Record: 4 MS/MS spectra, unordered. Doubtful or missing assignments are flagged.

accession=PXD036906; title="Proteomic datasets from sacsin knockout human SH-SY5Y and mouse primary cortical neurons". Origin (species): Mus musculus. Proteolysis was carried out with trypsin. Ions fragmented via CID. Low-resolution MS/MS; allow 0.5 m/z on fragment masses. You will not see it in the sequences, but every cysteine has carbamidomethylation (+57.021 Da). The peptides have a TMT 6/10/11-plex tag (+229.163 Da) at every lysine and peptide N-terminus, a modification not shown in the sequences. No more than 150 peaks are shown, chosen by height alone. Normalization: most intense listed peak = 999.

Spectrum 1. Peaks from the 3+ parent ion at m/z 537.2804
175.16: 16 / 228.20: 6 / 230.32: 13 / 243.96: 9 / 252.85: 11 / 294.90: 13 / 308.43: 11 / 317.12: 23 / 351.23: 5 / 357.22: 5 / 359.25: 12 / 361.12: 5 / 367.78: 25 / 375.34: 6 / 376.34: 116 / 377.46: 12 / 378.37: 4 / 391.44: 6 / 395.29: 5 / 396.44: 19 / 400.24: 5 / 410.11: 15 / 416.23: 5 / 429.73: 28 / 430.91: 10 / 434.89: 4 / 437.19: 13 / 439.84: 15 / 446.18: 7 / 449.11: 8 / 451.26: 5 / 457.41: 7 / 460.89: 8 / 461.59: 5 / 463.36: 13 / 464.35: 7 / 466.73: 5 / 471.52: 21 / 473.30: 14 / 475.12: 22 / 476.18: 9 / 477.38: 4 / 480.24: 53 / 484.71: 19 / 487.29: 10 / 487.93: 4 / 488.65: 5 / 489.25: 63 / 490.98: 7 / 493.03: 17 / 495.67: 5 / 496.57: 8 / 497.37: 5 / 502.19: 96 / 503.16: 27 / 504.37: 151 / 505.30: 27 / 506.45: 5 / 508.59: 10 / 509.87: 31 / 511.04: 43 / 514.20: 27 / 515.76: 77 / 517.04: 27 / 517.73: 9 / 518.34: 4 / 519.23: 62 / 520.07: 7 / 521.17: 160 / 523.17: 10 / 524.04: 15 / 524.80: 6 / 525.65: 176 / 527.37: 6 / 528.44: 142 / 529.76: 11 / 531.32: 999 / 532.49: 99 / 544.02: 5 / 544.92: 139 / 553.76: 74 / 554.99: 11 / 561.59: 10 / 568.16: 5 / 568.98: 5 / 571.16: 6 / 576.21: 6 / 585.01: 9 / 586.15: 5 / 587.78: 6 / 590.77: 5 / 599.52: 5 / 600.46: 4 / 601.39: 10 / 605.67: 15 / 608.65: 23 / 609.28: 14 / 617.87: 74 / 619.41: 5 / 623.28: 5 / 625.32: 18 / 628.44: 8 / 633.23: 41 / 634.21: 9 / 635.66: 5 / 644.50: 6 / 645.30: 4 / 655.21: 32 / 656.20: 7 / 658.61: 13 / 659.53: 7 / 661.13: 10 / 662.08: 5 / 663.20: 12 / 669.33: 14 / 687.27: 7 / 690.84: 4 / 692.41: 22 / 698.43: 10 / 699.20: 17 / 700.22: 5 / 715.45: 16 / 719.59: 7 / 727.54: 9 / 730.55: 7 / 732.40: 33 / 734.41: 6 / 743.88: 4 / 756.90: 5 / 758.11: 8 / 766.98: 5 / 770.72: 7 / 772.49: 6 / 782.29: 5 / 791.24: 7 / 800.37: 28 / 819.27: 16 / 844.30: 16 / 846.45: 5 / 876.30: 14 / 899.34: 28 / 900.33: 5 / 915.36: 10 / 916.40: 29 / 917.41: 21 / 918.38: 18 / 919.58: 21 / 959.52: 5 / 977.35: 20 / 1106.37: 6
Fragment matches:
ion	m/z
prec-H2O³⁺	531.32
y2	504.37
b9-H2O²⁺	544.92
y1	376.34
b10²⁺	617.87
b9²⁺	553.76
b8²⁺	489.25
b8-H2O²⁺	480.24
b5	732.40
b7-H2O²⁺	429.73
y4²⁺	367.78
y1 13C	377.46
Ranked matches: {"MN(+0.98)GQASGTEQK": 0.80, "MNGQ(+0.98)ASGTEQK": 0.20}
Positional isomers that this scan does not fully resolve.
Protein: Protein AF1q (Mllt11, P97783) | Location: 49-59 | Organism: Mus musculus

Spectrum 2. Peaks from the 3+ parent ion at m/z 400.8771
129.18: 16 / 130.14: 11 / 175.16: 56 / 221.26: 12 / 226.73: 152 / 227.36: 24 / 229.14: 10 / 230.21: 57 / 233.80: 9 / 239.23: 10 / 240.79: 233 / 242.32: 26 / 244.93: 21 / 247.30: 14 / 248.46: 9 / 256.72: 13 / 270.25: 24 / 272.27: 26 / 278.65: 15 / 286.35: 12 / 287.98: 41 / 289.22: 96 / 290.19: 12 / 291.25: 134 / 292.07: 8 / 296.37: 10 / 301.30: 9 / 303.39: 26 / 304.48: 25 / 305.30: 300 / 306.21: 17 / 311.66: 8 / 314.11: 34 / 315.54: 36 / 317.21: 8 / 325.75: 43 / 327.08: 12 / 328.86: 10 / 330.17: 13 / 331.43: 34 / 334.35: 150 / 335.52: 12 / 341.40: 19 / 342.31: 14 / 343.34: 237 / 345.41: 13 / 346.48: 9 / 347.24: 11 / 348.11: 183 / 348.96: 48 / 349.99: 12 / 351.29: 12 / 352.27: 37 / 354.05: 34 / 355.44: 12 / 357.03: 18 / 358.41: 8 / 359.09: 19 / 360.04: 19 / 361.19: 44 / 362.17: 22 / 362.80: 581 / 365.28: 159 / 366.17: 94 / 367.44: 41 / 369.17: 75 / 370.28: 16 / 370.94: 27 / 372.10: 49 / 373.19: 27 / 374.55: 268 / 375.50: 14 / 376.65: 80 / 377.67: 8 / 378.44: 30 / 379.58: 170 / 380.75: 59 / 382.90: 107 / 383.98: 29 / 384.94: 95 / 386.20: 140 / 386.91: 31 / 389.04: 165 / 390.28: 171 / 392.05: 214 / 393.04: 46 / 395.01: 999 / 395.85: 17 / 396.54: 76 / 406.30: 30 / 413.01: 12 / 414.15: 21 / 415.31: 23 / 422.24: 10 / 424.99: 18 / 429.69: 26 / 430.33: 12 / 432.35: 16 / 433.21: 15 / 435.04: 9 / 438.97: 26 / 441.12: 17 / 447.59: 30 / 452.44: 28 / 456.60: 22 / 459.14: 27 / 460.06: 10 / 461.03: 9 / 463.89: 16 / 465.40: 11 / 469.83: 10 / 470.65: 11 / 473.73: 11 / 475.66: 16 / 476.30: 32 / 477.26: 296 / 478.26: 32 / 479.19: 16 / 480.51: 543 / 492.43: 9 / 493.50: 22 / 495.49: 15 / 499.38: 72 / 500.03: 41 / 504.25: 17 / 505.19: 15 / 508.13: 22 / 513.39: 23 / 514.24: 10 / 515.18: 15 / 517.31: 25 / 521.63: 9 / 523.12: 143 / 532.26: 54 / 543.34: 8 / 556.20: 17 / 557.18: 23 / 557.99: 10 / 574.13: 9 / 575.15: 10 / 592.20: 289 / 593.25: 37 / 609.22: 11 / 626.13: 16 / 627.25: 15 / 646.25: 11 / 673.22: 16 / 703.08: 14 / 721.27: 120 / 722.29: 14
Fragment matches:
ion	m/z
prec-H2O³⁺	395.01
b4²⁺	362.80
b2	480.51
b3²⁺	305.30
y4	477.26
y5	592.20
b1	343.34
b2²⁺	240.79
y3	390.28
y6	721.27
y2	289.22
y1	175.16
y6²⁺	361.19
y5 13C	593.25
y4 13C	478.26
b5²⁺	406.30
y6 13C	722.29
Ranked matches: {"IHEDSTNR": 0.99}
Modified residues: only the fixed ones | Calculated monoisotopic mass: 1199.6098 Da | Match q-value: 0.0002 | Protein: Heat shock protein HSP 90-beta (Hsp90ab1, P11499) | Location: 441-448 | Organism: Mus musculus

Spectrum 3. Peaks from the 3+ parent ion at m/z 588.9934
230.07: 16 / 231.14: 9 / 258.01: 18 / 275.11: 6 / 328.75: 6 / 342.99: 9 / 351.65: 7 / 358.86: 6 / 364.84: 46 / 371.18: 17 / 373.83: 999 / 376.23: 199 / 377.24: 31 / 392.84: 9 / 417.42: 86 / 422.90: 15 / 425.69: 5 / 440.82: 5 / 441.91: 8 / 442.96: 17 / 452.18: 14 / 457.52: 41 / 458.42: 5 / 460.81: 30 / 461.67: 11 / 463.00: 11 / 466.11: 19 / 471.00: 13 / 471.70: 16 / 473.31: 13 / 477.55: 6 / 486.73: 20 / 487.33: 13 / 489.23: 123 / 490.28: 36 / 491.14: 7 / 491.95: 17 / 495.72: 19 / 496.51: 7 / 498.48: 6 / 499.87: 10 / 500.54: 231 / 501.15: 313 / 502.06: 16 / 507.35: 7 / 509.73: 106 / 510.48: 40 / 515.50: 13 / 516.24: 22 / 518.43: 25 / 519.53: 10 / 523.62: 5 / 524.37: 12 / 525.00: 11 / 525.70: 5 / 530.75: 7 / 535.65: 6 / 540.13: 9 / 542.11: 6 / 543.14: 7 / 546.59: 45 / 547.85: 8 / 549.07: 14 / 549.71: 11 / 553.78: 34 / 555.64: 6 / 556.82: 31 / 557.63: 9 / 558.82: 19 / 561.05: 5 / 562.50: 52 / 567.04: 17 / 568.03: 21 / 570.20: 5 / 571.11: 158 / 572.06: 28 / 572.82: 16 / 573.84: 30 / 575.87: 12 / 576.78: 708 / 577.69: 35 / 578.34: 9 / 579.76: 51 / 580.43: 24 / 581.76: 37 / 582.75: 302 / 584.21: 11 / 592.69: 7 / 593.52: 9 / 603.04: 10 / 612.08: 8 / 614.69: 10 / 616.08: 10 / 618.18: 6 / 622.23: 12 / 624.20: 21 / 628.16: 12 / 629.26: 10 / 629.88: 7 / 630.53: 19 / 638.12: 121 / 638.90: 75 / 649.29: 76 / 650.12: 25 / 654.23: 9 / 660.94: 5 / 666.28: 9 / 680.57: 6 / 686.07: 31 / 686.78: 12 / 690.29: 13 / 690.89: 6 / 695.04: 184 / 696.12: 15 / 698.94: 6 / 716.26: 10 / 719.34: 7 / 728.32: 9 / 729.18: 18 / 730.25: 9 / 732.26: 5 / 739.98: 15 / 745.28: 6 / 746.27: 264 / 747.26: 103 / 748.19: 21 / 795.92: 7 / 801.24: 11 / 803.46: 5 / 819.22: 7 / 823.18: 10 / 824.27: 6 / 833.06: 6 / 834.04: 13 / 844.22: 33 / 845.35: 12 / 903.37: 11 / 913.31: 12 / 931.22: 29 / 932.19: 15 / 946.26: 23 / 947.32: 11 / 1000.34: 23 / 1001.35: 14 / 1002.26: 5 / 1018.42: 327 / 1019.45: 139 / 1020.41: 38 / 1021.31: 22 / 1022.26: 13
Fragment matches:
ion	m/z
y4²⁺	373.83
b8	1018.42
b8-H2O²⁺	501.15
prec-H2O³⁺	582.75
y4	746.27
y1	376.23
b11²⁺	695.04
b8 13C	1019.45
y2	489.23
b10²⁺	638.12
y4 13C	747.26
y5²⁺	417.42
y3	649.29
y2 13C	490.28
y1 13C	377.24
y6²⁺	460.81
y7²⁺	518.43
y3 13C	650.12
Ranked matches: {"IDGTIDSSPCLK with an M+1 precursor": 0.99}
Modified residues: only the fixed ones | Calculated monoisotopic mass: 1762.9541 Da | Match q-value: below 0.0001 | Protein: Ryanodine receptor 2 (Ryr2, E9Q401) | Location: 1273-1284 | Organism: Mus musculus

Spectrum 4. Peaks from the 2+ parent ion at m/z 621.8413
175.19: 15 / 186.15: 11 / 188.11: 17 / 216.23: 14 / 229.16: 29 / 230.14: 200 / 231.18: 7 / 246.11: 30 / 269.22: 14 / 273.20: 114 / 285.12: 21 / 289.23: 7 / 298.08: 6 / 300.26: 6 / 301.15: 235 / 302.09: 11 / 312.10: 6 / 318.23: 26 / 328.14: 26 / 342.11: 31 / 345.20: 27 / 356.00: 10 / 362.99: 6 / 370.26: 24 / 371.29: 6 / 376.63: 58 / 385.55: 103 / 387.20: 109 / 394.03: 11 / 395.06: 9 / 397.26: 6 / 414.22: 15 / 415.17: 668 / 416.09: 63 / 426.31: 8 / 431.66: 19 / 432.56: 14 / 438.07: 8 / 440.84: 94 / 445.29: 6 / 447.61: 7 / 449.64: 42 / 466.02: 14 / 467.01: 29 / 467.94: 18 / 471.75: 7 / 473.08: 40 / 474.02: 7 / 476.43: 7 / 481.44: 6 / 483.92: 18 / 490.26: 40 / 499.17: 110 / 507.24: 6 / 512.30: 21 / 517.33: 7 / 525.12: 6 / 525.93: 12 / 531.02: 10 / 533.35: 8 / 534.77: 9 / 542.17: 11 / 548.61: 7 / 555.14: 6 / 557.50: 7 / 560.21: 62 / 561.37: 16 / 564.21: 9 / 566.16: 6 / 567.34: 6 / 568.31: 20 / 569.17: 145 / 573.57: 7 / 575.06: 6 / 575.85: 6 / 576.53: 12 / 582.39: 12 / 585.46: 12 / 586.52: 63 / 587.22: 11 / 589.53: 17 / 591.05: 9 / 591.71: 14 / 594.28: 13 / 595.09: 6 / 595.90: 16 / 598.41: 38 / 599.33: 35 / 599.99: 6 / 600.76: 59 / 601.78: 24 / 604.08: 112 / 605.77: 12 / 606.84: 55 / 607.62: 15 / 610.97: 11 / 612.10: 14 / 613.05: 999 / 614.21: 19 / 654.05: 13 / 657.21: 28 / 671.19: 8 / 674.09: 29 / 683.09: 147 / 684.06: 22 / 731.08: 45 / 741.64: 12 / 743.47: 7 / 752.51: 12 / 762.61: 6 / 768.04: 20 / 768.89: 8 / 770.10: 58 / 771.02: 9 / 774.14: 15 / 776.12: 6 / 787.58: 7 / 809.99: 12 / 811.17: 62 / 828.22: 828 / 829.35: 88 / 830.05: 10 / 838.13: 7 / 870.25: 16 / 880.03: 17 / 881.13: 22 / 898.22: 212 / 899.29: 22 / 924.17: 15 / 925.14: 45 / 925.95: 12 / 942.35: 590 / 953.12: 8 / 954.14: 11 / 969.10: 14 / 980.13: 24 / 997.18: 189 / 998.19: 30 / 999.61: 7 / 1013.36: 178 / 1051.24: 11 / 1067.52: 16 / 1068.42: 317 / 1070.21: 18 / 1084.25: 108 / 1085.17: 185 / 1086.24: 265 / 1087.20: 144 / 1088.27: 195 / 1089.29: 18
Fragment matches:
ion	m/z
prec-H2O²⁺	613.05
y8	828.22
b2	415.17
y9	942.35
b9	1068.42
b1	301.15
b7	898.22
b8	997.18
b5	683.09
b4	569.17
a1	273.20
a2	387.20
y8 13C	829.35
b2 13C	416.09
y5	560.21
y8-NH3	811.17
b6	770.10
y4	473.08
b8 13C	998.19
y2	246.11
y6	674.09
y6-NH3	657.21
y3	345.20
y3-NH3	328.14
b5 13C	684.06
b7 13C	899.29
b3	512.30
y5 13C	561.37
b6 13C	771.02
y4 13C	474.02
Ranked matches: {"ANPGNSQVAR": 0.99}
Modified residues: only the fixed ones | Calculated monoisotopic mass: 1241.6679 Da | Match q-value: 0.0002 | Protein: Importin subunit beta-1 (Kpnb1, P70168) | Location: 45-54 | Organism: Mus musculus